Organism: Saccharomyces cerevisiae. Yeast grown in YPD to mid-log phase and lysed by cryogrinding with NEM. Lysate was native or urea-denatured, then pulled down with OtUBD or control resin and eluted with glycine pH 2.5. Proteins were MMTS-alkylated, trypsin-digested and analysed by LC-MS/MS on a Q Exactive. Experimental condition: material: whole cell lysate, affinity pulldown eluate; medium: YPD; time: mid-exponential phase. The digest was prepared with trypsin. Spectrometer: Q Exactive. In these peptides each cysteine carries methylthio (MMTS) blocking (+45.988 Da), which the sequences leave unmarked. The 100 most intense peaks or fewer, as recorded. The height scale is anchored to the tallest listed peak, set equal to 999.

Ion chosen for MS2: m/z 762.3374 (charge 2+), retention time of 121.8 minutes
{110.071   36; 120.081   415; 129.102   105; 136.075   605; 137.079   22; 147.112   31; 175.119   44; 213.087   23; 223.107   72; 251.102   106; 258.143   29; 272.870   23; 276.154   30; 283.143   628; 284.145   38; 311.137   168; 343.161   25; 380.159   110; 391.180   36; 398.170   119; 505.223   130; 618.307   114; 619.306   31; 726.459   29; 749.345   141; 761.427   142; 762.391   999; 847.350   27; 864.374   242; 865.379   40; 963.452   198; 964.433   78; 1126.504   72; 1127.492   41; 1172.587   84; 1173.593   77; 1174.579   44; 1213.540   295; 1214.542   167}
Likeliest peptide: FYSYVDMLNDEK, very high
Modifications: none; Formula: C69H98N14O23S; Calculated mass: 1522.6650 Da; Error: -3.1 ppm; Matched intensity: 71%; Cleavages seen: 10 of 11; Protein: Protein MLF3 (MLF3, P32047); Residues: 226-237; Taxon: Saccharomyces cerevisiae; Neutral mass: 1522.660 Da; Order not fixed by the main ion series: F1-Y2
Fragment assignments: 120.081 imm F | 129.102 y1-H2O | 136.075 imm Y | 137.079 imm Y 13C | 147.112 y1 | 223.107 int(YS-CO) | 251.102 int(YS) | 258.143 y2-H2O | 276.154 y2 | 283.143 a2 | 284.145 a2 13C | 311.137 b2 | 343.161 int(LND) | 380.159 b3-H2O | 391.180 y3 | 398.170 b3 | 505.223 y4 | 618.307 y5 | 619.306 y5 13C | 749.345 y6 | 847.350 y7-NH3 | 864.374 y7 | 865.379 y7 13C | 963.452 y8 | 1126.504 y9 | 1213.540 y10 | 1214.542 y10 13C